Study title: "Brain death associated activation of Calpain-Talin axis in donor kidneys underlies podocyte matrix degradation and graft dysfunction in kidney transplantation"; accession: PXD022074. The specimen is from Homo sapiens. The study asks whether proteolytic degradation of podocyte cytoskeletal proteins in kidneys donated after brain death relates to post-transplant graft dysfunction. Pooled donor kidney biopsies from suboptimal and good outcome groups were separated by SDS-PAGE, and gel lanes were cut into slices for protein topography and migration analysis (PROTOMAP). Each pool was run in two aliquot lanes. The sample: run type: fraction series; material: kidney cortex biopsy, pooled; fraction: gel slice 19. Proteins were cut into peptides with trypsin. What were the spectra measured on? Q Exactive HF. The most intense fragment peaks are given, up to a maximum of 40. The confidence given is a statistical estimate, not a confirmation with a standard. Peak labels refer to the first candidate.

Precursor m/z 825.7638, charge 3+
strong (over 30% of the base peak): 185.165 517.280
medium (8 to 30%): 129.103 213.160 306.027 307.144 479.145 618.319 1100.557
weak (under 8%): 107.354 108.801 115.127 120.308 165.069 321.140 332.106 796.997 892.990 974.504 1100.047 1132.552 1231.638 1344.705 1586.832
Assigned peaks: 129.103 (y1-H2O), 185.165 (a2), 213.160 (b2), 307.144 (y2), 479.145 (int(SDEM[Oxidation])), 517.280 (y4), 618.319 (y5), 892.990 (y15++), 974.504 (y8), 1231.638 (y10), 1344.705 (y11), 1586.832 (y13)
Putative peptide: LVSDEM[Oxidation]VVELIEKNLETPLC[Carbamidomethyl]K, good
Modifications: oxidation on M6 and carbamidomethylation on C20 | Error: +1.9 ppm | Matched intensity: 76% | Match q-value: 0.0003 | Protein match: Adenylate kinase 2, mitochondrial (AK2, P54819) | Location: 73-93 | Order not fixed by the main ion series: L1-V2, S3-M6, E9-L10, E12-K13, N14-E16, P18-L19, C20-K21